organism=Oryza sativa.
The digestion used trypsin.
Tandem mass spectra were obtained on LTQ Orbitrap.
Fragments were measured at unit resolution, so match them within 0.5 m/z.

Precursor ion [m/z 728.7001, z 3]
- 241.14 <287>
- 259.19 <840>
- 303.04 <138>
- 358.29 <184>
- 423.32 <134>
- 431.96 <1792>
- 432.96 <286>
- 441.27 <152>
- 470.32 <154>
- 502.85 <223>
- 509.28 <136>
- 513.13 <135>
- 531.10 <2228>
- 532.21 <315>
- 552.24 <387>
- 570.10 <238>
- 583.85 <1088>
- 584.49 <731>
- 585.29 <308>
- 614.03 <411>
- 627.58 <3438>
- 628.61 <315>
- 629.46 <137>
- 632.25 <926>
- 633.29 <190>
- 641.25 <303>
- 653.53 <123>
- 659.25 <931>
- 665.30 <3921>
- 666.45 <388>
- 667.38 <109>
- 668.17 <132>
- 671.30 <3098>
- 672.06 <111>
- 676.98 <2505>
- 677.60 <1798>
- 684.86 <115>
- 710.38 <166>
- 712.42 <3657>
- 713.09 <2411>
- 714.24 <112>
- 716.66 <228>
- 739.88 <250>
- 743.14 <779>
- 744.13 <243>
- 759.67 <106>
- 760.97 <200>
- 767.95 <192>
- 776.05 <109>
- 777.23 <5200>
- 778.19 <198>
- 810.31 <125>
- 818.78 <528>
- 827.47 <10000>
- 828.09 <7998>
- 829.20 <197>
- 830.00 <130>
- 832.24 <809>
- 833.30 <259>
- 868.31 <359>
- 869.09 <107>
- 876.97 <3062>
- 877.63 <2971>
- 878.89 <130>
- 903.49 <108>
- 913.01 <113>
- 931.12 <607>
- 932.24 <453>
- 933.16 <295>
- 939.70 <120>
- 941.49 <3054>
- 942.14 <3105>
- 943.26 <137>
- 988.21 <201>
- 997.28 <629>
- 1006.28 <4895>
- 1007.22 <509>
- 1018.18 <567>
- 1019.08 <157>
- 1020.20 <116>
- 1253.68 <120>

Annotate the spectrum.
- 583.85: y(10)²⁺
- 627.58: y(11)²⁺
- 676.98: y(12)²⁺
- 712.42: y(13)²⁺
- 777.23: y(14)²⁺
- 827.47: y(15)²⁺
- 876.97: y(16)²⁺
- 941.49: y(17)²⁺
- 1006.28: y(18)²⁺
- 671.30: y(18)³⁺
- 431.96: b(3)
- 531.10: b(4)
- 632.25: b(5)
- 832.24: b(7)
- 1018.18: b(9)
- 743.14: b(6)-H2O
- 432.96: b(3) 13C
- 532.21: b(4) 13C
- 633.29: b(5) 13C
- 744.13: b(6)-H2O 13C
- 833.30: b(7) 13C
- 1019.08: b(9) 13C

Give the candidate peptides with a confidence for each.
[Acetyl]-MEEVTEAVSNLSITEPHKK 0.99